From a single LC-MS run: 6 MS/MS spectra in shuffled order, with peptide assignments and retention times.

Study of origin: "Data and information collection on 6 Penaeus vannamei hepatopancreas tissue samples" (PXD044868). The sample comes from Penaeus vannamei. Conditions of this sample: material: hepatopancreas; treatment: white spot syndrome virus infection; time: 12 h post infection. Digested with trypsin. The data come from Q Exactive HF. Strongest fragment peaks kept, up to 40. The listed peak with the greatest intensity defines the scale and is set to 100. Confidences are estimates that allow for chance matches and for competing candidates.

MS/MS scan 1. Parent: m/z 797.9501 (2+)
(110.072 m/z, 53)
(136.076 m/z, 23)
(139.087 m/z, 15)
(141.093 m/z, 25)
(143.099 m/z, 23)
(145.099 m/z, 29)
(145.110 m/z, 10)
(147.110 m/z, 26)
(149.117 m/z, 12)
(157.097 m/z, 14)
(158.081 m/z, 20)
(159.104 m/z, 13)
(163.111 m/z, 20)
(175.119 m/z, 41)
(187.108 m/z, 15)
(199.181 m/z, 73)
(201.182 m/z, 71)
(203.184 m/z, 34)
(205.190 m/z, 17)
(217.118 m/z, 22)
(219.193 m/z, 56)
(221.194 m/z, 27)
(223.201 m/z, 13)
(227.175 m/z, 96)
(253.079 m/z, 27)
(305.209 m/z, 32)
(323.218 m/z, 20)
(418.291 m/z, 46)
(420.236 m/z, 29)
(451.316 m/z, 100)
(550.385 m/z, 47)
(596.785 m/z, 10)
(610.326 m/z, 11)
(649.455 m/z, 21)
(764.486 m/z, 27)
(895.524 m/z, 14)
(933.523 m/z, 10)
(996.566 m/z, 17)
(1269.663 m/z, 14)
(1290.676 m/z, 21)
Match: LLVSGETMDVVK[iTRAQ8plex] (99%)
Peaks accounted for: 199.181: a(2)+; 227.175: b(2)+; 451.316: y(1)+; 550.385: y(2)+; 649.455: y(3)+; 764.486: y(4)+; 895.524: y(5)+; 996.566: y(6)+; 1269.663: y(9)+
RT (min): 39.8

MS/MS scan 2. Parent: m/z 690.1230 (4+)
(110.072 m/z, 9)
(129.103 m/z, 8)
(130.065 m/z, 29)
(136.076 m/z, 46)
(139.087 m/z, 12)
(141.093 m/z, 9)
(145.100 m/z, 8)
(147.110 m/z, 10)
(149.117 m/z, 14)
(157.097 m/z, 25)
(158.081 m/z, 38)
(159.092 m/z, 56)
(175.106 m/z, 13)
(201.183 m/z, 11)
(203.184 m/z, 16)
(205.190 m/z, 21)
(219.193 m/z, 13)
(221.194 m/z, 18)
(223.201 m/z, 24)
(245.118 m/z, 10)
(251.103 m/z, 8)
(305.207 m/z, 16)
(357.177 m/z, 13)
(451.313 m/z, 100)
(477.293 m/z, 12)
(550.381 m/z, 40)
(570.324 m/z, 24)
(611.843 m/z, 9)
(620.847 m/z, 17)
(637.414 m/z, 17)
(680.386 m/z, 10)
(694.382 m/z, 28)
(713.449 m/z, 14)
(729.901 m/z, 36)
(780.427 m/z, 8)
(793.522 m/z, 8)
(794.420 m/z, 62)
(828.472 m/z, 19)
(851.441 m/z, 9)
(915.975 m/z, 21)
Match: [iTRAQ8plex]-K[iTRAQ8plex]TDADTFAEWGVDYVK[iTRAQ8plex] (99%)
Peaks accounted for: 129.103: int. GV-CO; 136.076: imm. Y; 157.097: int. GV; 159.092: imm. W; 305.207: intact tag; 451.313: y(1)+; 477.293: b(3)++; 550.381: y(2)+; 570.324: b(5)++; 611.843: b(6)-H2O++; 620.847: b(6)++; 694.382: b(7)++; 713.449: y(3)+; 729.901: b(8)++; 794.420: b(9)++; 828.472: y(4)+; 915.975: b(11)++
RT (min): 45.7

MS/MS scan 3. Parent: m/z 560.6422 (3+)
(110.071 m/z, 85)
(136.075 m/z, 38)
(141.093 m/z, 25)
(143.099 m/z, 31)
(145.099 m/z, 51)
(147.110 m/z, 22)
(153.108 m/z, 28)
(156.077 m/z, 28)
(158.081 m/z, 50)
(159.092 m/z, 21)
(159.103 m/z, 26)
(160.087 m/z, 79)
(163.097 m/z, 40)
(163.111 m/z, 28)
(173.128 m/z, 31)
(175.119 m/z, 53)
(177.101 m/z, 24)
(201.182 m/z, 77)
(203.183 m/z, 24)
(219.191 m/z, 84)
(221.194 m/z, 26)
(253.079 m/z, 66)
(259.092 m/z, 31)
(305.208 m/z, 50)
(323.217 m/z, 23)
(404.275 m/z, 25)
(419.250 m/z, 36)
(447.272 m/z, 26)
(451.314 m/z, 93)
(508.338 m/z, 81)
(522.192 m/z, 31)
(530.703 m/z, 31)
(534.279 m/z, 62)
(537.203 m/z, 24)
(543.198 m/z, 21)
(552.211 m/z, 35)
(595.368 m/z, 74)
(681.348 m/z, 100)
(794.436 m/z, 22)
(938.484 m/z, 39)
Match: [iTRAQ8plex]-NN[Deamidated]FLSGFSGK[iTRAQ8plex] (90%); alternatively [iTRAQ8plex]-N[Deamidated]NFLSGFSGK[iTRAQ8plex] (5%)
Peaks accounted for for the first candidate: 305.208: intact tag; 419.250: b(1)+; 451.314: y(1)+; 508.338: y(2)+; 534.279: b(2)+; 595.368: y(3)+; 681.348: b(3)+; 794.436: b(4)+; 938.484: b(6)+
RT (min): 45.1

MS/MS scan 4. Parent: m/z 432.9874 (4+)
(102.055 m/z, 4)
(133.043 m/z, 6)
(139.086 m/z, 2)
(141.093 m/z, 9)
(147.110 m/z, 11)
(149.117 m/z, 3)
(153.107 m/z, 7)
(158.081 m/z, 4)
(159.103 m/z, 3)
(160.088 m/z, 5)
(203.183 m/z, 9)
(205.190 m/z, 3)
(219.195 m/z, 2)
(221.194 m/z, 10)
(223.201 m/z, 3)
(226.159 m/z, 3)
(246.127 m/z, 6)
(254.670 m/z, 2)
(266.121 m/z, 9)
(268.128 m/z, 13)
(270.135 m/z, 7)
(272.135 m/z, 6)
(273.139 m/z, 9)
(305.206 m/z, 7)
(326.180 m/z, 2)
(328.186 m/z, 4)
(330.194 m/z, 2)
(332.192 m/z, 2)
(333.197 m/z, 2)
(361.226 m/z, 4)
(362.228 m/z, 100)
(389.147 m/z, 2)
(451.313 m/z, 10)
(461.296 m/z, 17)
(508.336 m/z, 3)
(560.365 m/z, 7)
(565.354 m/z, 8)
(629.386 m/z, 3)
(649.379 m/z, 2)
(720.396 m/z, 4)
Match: [iTRAQ8plex]-GVVC[Carbamidomethyl]IDSEGGK[iTRAQ8plex] (99%)
Peaks accounted for: 102.055: imm. E; 226.159: y(1)++; 254.670: y(2)++; 305.206: intact tag; 362.228: b(1)+; 451.313: y(1)+; 461.296: b(2)+; 508.336: y(2)+; 560.365: b(3)+; 565.354: y(3)+; 720.396: b(4)+
RT (min): 30.0

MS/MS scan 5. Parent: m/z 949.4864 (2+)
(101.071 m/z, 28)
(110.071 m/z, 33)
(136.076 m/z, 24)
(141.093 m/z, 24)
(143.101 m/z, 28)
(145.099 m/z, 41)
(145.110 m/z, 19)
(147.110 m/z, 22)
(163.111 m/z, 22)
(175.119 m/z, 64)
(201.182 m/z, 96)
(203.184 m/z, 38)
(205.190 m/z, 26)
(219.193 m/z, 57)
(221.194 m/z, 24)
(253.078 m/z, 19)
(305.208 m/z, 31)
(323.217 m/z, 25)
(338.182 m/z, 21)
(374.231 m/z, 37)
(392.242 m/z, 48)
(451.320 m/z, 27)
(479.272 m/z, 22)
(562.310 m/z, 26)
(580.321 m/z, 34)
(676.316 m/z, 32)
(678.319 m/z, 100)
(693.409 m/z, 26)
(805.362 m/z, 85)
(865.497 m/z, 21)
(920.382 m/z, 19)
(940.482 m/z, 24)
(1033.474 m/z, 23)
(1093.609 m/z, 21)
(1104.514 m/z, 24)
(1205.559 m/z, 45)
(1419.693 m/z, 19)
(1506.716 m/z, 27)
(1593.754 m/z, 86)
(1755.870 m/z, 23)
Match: [iTRAQ8plex]-SSTITALDEQAAAC[Carbamidomethyl]R (99%)
Peaks accounted for: 101.071: imm. Q; 175.119: y(1)+; 392.242: b(1)+; 479.272: b(2)+; 562.310: b(3)-H2O+; 580.321: b(3)+; 676.316: y(6)+; 693.409: b(4)+; 805.362: y(7)+; 865.497: b(6)+; 920.382: y(8)+; 940.482: precursor-H2O++; 1033.474: y(9)+; 1093.609: b(8)+; 1104.514: y(10)+; 1205.559: y(11)+; 1419.693: y(13)+; 1506.716: y(14)+
RT (min): 36.2

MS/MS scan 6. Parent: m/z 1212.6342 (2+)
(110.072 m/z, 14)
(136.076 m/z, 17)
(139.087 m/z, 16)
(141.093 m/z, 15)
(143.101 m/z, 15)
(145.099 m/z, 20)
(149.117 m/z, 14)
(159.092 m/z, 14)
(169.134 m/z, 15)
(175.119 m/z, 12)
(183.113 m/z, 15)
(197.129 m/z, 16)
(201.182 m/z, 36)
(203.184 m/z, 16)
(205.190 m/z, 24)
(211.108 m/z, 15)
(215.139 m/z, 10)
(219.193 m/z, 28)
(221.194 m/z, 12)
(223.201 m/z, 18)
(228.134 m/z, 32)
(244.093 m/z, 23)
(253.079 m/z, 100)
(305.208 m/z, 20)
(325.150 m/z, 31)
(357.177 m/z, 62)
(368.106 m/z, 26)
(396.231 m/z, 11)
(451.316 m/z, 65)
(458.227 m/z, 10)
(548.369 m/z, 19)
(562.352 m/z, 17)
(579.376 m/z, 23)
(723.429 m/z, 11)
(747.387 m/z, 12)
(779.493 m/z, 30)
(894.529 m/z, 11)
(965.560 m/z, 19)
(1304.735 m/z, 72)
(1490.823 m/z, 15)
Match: LNEITDTFWPEIADSIQK[iTRAQ8plex] (99%)
Peaks accounted for: 159.092: imm. W; 211.108: b(2)-NH3+; 228.134: b(2)+; 357.177: b(3)+; 451.316: y(1)+; 458.227: int. NEIT; 562.352: y(2)-NH3+; 579.376: y(2)+; 779.493: y(4)+; 965.560: y(6)+; 1304.735: y(9)+; 1490.823: y(10)+
RT (min): 55.0